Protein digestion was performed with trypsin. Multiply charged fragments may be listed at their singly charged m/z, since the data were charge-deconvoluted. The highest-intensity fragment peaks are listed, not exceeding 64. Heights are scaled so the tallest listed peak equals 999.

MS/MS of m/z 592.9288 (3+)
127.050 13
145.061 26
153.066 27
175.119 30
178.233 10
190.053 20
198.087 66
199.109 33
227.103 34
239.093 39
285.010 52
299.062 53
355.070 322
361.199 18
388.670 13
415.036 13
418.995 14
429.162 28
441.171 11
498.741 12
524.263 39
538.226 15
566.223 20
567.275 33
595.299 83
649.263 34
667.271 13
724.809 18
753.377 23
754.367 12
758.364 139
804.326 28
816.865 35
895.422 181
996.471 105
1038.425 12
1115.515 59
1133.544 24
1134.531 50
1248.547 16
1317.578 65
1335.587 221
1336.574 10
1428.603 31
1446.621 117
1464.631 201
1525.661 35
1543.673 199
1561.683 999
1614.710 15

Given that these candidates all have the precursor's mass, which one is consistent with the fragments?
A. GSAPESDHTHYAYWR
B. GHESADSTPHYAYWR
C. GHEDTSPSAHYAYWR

Candidate A. The counts of b and y ions that match are 14 for A, 6 for B and 6 for C.

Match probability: 0.99
Labelled peaks:
| m/z | ion |
|---|---|
| 1561.683 | y12 |
| 1335.587 | y10 |
| 1464.631 | y11 |
| 1543.673 | y12-H2O |
| 895.422 | y6 |
| 758.364 | y5 |
| 1446.621 | y11-H2O |
| 996.471 | y7 |
| 595.299 | y4 |
| 198.087 | b3-H2O |
| 1317.578 | y10-H2O |
| 1115.515 | y8-H2O |
| 524.263 | y3 |
| 816.865 | y13 2+ |
| 227.103 | int PE |
| 199.109 | int PE-CO |
| 175.119 | y1 |
| 429.162 | int PESD |
| 145.061 | b2 |
| 566.223 | int PESDH |
| 361.199 | y2 |
| 1248.547 | y9 |
| 1614.710 | y13-H2O |
| 127.050 | b2-H2O |
| 667.271 | int PESDHT |
| 498.741 | y7 2+ |
| 441.171 | int SDHT |